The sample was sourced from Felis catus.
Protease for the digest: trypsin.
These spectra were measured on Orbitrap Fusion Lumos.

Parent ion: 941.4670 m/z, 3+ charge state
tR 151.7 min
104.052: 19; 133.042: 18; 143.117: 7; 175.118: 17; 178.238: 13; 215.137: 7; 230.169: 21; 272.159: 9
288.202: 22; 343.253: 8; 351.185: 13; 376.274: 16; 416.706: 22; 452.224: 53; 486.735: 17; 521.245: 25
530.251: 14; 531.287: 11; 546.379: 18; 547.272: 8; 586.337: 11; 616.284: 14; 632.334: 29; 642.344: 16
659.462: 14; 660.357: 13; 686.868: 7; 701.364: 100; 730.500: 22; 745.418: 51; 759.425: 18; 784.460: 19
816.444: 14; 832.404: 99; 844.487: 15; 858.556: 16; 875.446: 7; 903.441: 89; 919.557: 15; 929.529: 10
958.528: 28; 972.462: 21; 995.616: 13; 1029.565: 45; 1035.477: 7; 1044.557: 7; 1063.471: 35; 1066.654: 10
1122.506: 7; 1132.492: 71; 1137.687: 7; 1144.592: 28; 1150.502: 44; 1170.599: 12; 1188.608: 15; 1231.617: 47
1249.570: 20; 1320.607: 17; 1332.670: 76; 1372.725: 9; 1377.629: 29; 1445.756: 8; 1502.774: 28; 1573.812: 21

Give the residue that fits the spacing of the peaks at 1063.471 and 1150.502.
Delta = 87.031; match: serine (S) (residue mass 87.032).

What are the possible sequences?
[+229.1629]-LNEDMAC[+57.0215]SVAGITSDANVLTNELR [almost certain, 99%]

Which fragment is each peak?
y1 175.118
y2 288.202
y4 531.287
y5 632.334
y6 745.418
y7 844.487
y8 958.528
y9 1029.565
y10 1144.592
y11 1231.617
y12 1332.670
y13 1445.756
y14 1502.774
y15 1573.812
b1 343.253
b3 586.337
b4 701.364
b5 832.404
b6 903.441
b7 1063.471
b8 1150.502
b9 1249.570
b10 1320.607
b11 1377.629
b8-H2O 1132.492
a6 875.446
a7 1035.477
a8 1122.506
internal IT 215.137
internal GIT 272.159
immonium M 104.052
immonium C(cam) 133.042
whole tag 230.169
Probably co-isolated: [+229.1629]-MGEIVGLDGSIAVTLAAHQAIGLK[+229.1629], charge 3, m/z 941.54; its peaks: y1 376.274, y3 546.379, b3 547.272, y4 659.462, b4 660.357, y5 730.500, b5 759.425, b6 816.444, y6 858.556, b7 929.529, y7 995.616, b8 1044.557, y8 1066.654, y9 1137.687, b10 1188.608, b12 1372.725